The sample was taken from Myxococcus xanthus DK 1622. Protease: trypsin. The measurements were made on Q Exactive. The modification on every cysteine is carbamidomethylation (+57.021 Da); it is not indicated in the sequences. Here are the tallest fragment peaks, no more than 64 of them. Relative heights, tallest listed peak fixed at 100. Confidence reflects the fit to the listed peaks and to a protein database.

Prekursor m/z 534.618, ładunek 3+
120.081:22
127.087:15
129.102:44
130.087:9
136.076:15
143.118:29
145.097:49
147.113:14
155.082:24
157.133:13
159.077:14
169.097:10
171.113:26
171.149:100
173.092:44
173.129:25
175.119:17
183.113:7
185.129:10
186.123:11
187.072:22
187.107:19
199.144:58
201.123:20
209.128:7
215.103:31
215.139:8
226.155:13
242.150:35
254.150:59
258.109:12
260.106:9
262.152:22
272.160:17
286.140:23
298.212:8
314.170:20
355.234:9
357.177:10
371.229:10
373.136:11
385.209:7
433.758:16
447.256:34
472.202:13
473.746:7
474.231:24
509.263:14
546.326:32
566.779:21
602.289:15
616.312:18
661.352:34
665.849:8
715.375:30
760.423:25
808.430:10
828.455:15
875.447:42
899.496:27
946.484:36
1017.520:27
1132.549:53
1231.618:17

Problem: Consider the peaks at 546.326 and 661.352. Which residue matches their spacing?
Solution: A gap of 115.026 fits aspartate (D), residue mass 115.027.

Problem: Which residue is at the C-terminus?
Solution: Lysine (K).

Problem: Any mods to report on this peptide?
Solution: No modifications to list.

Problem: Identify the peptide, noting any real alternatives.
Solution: ATVVVDAADVDVGKDK, 99%

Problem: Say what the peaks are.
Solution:
y1-H2O: 129.10
y1-NH3: 130.09
a2: 145.10
y1: 147.11
b2-H2O: 155.08
internal DA-CO: 159.08
internal VV-CO: 171.15
b2: 173.09
internal TV-CO: 173.13
internal TV-H2O: 183.11
internal GK: 186.12
internal DA: 187.07
y3-NH3(2+): 187.11
internal VV: 199.14
internal TV: 201.12
internal VD: 215.10
b3-H2O: 254.15
internal DAA: 258.11
b3: 272.16
internal VDA: 286.14
internal VVV: 298.21
internal VVD: 314.17
internal VDAA: 357.18
b4: 371.23
internal DAAD: 373.14
internal VVDA: 385.21
y4: 447.26
y9(2+): 473.75
y10(2+): 509.26
y5: 546.33
y11(2+): 566.78
y12(2+): 616.31
y6: 661.35
y13(2+): 665.85
y14(2+): 715.38
y7: 760.42
y8: 875.45
y9: 946.48
y10: 1017.52
y11: 1132.55
y12: 1231.62
Likely co-fragmented peptide: AVALLQPDSR, 2+, precursor 535.30. Ions: b2 171.11, y1 175.12, b3 242.15, y2 262.15, b4 355.23, y4 474.23, y5 602.29, y7 828.46, y8 899.50